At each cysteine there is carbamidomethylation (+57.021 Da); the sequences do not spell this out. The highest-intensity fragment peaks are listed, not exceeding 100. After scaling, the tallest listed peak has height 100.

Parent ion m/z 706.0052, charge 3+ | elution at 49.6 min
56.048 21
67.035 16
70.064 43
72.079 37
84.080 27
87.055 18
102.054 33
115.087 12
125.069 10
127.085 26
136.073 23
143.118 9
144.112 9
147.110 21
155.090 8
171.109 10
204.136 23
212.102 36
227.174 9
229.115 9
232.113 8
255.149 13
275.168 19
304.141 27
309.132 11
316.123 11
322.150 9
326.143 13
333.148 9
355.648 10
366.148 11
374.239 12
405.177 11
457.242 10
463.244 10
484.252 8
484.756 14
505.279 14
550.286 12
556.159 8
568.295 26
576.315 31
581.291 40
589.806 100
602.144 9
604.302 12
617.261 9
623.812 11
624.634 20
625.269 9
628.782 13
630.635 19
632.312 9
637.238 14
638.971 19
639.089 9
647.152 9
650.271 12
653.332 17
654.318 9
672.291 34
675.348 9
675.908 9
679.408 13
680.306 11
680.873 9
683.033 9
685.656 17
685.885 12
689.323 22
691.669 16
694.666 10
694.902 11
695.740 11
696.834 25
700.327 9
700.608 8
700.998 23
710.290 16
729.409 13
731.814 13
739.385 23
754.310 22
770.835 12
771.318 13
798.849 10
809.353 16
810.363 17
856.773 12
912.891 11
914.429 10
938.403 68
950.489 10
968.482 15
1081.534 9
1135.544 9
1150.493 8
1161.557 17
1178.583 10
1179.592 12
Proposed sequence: SPHCVEVEPNGK(carb)YAMVAGK [highly likely]
Elemental formula: C90H142N26O29S2
Calculated mass: 2114.9877 Da
Precursor error: +2.8 ppm
Cleavages seen: 13 of 18
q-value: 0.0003
Protein: Nitrous-oxide reductase (nosZ, I3R9L6)
Location: 362-380
Observed mass: 2114.994 Da
Order taken from the database: S1-H3, C4-E6, G11-K12
What each peak is: 147.110: y1 +K; 204.136: y2 +G; 275.168: y3 +A; 374.239: y4 +V; 505.279: y5 +M; 576.315: y6 +A; 739.385: y7 +Y; 484.252: y9++ +GK(carb); 1081.534: y10 +N; 1178.583: y11 +P; 589.806: y11++; 654.318: y12++ +E; 322.150: b3 +SPH; 710.290: b6 +CVE; 355.648: b6++; 809.353: b7 +V; 405.177: b7++; 938.403: b8 +E; 689.323: b12++; 770.835: b13++ +Y; 950.489: y9-NH3; 1161.557: y11-NH3; 581.291: y11-NH3++; 304.141: b3-H2O; 680.306: b12-H2O++; 912.891: b16-NH3++; 700.327: precursor-NH3+++; 366.148: int(YAM); 70.064: immonium P; 72.079: immonium V; 84.080: immonium K-NH3; 87.055: immonium N; 102.054: immonium E; 1179.592: y11 isotope

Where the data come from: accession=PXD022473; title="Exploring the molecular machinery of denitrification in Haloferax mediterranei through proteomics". Sample organism: Haloferax mediterranei ATCC 33500. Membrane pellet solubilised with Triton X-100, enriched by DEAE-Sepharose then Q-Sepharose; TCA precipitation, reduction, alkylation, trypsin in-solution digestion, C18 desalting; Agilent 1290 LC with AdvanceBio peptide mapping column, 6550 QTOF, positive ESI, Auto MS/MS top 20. Sample conditions: strain: R-4 (ATCC 33500); material: membrane fraction (detergent micelles); genotype: wild type; treatment: anaerobic with 50 mM nitrate (denitrifying); time: 6 days anaerobic incubation; medium: 20% salt water with 0.5% yeast extract; extract: Triton X-100 solubilised membrane proteins; method: reversed-phase peptide LC, positive ESI QTOF, Auto MS/MS. The digest was prepared with trypsin. Acquired with CID fragmentation.